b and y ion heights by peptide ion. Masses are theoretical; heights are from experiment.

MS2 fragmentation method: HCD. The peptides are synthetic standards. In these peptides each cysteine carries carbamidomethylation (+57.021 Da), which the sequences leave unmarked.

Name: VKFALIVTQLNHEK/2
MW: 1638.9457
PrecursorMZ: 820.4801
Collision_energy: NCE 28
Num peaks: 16
147.113 353 y1
228.171 312 b2
446.276 170 b4
527.257 302 y4
559.360 318 b5
672.444 430 b6
706.898 619 y12++
747.427 200 b13++
768.400 226 y6
770.946 253 y13++
869.448 566 y7
968.516 999 y8
1081.600 934 y9
1194.684 339 y10
1265.721 466 y11
1412.790 419 y12

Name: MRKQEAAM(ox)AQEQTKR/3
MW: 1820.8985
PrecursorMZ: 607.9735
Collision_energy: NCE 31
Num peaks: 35
175.119 392 y1
272.655 36 b4++
288.149 116 b2
303.214 89 y2
331.185 59 y5++
337.176 53 b5++
372.695 217 b6++
395.214 180 y6++
404.262 232 y3
408.213 387 b7++
416.244 66 b3
430.733 396 y7++
481.731 434 b8++
504.251 328 y8++
517.250 292 b9++
532.320 506 y4
539.769 151 y9++
544.302 99 b4
575.288 235 y10++
639.809 35 y11++
645.800 177 b11++
661.363 999 y5
673.345 212 b5
709.829 75 b12++
744.382 198 b6
767.886 84 y13++
789.421 699 y6
815.419 369 b7
824.401 113 b14++
860.458 819 y7
962.455 105 b8
1007.494 178 y8
1033.492 95 b9
1078.531 76 y9
1161.550 48 b10

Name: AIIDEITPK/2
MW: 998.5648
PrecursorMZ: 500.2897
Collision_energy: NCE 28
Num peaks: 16
147.113 23 y1
185.128 337 b2
244.166 225 y2
298.213 26 b3
345.213 117 y3
408.229 86 y7++
413.239 10 b4
458.297 52 y4
464.771 11 y8++
542.282 18 b5
587.340 135 y5
655.366 4 b6
702.367 529 y6
756.414 4 b7
815.451 999 y7
928.535 13 y8

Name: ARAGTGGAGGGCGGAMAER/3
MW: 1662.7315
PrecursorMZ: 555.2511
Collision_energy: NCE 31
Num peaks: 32
175.119 95 y1
228.146 9 b2
286.151 12 b7++
304.162 53 y2
321.670 50 b8++
346.163 15 y7++
350.180 97 b9++
375.199 211 y3
378.691 64 b10++
407.202 58 b11++
426.179 142 y8++
454.689 11 y9++
487.217 10 b12++
506.239 291 y4
514.273 32 b6
544.239 50 b14++
571.295 180 b7
577.276 149 y5
579.757 17 b15++
634.298 325 y6
642.332 263 b8
691.319 999 y7
699.353 206 b9
756.375 214 b10
813.396 301 b11
851.350 195 y8
908.371 115 y9
965.393 63 y10
973.427 46 b12
1022.414 73 y11
1087.470 17 b14
1158.507 13 b15

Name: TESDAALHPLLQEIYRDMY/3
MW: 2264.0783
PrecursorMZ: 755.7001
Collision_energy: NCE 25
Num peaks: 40
182.081 51 y1
231.098 631 b2
313.122 6 y2
318.130 60 b3
413.190 6 b8++
430.702 7 y6++
433.157 33 b4
504.194 13 b5
518.259 11 b10++
559.253 13 y8++
574.801 10 b11++
575.231 11 b6
584.250 36 y4
615.795 5 y9++
638.830 13 b12++
688.315 10 b7
703.352 24 b13++
720.863 63 y11++
747.313 117 y5
789.393 86 y12++
825.374 30 b8
845.935 44 y13++
860.397 78 y6
881.453 88 y14++
916.972 147 y15++
974.485 117 y16++
976.989 20 b17++
989.440 92 y7
1018.001 999 y17++
1035.510 13 b10
1042.510 28 b18++
1082.523 43 y18++
1117.498 55 y8
1148.595 26 b11
1230.582 28 y9
1276.653 7 b12
1343.666 9 y10
1405.696 10 b13
1440.719 169 y11
1577.778 21 y12

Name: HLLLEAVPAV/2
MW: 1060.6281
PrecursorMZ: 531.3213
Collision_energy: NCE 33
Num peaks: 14
118.086 38 y1
189.123 80 y2
251.150 201 b2
286.176 999 y3
303.684 8 b5++
339.203 19 b6++
364.234 128 b3
385.245 17 y4
388.737 9 b7++
477.318 96 b4
606.361 180 b5
677.398 613 b6
776.466 408 b7
944.556 14 b9

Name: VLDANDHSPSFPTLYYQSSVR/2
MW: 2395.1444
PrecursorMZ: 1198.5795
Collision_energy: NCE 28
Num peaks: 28
175.119 109 y1
213.160 11 b2
328.187 24 b3
361.219 23 y3
399.224 12 b4
448.251 92 y4
576.310 69 y5
628.294 127 b6
739.373 136 y6
765.353 440 b7
772.891 15 y13++
852.385 999 b8
884.936 290 y15++
902.437 160 y7
942.450 114 y16++
949.437 12 b9
999.471 84 y17++
1015.521 46 y8
1034.990 379 y18++
1036.469 68 b10
1092.503 167 y19++
1183.538 294 b11
1213.621 545 y10
1360.690 71 y11
1447.722 59 y12
1494.722 27 b14
1544.774 567 y13
1631.806 155 y14

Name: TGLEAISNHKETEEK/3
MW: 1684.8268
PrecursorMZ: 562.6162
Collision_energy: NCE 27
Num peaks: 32
147.113 20 y1
159.076 172 b2
272.160 152 b3
276.155 72 y2
382.195 4 y6++
401.203 77 b4
405.198 5 y3
450.725 20 y7++
462.233 3 b9++
472.240 47 b5
506.246 19 y4
507.746 23 y8++
526.280 2 b10++
551.262 195 y9++
585.324 12 b6
590.801 3 b11++
607.804 264 y10++
635.288 40 y5
641.325 3 b12++
643.323 705 y11++
672.356 2 b7
705.847 45 b13++
707.844 999 y12++
763.383 20 y6
764.386 367 y13++
770.368 15 b14++
792.897 321 y14++
900.442 9 y7
1014.485 7 y8
1101.517 19 y9
1214.601 3 y10
1285.638 2 y11

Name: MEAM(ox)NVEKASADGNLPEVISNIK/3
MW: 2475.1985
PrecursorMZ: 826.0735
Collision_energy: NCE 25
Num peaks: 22
147.113 58 y1
261.090 75 b2
450.263 488 y8++
461.272 60 y4
506.806 60 y9++
574.356 62 y5
673.424 63 y6
692.274 46 b6
732.808 341 b14++
789.350 443 b15++
802.467 53 y7
821.317 41 b7
828.452 70 y16++
892.973 44 y17++
899.520 999 y8
942.507 38 y18++
999.529 85 y19++
1008.474 36 b19++
1012.604 54 y9
1183.668 48 y11
1298.695 61 y12
1577.693 102 b15

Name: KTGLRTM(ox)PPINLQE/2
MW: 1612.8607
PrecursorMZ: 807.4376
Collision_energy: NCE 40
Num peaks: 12
148.060 478 y1
276.119 384 y2
402.723 573 b7++
451.250 999 b8++
499.776 351 b9++
556.318 189 b10++
657.404 176 b6
804.440 953 b7
810.436 349 y7
901.492 118 b8
1111.629 119 b10
1225.672 181 b11